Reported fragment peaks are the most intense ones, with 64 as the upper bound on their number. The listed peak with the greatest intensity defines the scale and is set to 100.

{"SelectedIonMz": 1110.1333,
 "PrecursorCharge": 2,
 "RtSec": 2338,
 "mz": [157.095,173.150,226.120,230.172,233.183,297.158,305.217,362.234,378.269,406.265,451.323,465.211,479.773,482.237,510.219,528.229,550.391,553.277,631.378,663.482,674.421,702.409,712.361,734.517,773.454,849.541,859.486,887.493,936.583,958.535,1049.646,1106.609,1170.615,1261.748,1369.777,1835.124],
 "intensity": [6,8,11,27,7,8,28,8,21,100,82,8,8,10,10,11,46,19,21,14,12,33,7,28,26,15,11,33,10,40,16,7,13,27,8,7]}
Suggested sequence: [+304.2071]-TPQAANAPDLSDAIVK[+304.2071]
ID confidence: near certain
Other candidates: nothing close
Modified residues: a TMTpro tag on the N-terminus and a TMTpro tag on K16; Elemental formula: C85[13C]14H165N21[15N]4O31; Theoretical neutral mass: 2218.2454 Da; Precursor error: +3.0 ppm; Matched intensity: 82%; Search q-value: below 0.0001; Protein: Bridge-like lipid transfer protein family member 3B (Bltp3b, A2RSJ4); Protein's organism: Mus musculus; Observed mass: 2218.252 Da; Order not shown by the fragments: P2-Q3, P8-D9
Peak identities:
* 226.120 = internal PQ
* 297.158 = internal PQA
* 305.217 = whole tag
* 378.269 = a1+
* 406.265 = b1+
* 451.323 = y1+
* 482.237 = internal PQAAN
* 550.391 = y2+
* 553.277 = internal PQAANA
* 631.378 = b3+
* 663.482 = y3+
* 674.421 = a4+
* 702.409 = b4+
* 734.517 = y4+
* 773.454 = b5+
* 849.541 = y5+
* 887.493 = b6+
* 936.583 = y6+
* 958.535 = b7+
* 1049.646 = y7+
* 1170.615 = b9+
* 1261.748 = y9+

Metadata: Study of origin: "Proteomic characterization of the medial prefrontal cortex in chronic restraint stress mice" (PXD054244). Sample source (organism): Mus musculus. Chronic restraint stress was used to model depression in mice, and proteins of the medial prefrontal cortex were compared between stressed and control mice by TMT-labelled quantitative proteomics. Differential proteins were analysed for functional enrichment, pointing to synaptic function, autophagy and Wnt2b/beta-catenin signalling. The sample: material: medial prefrontal cortex. Digest: trypsin. Instrument | Orbitrap Fusion Lumos.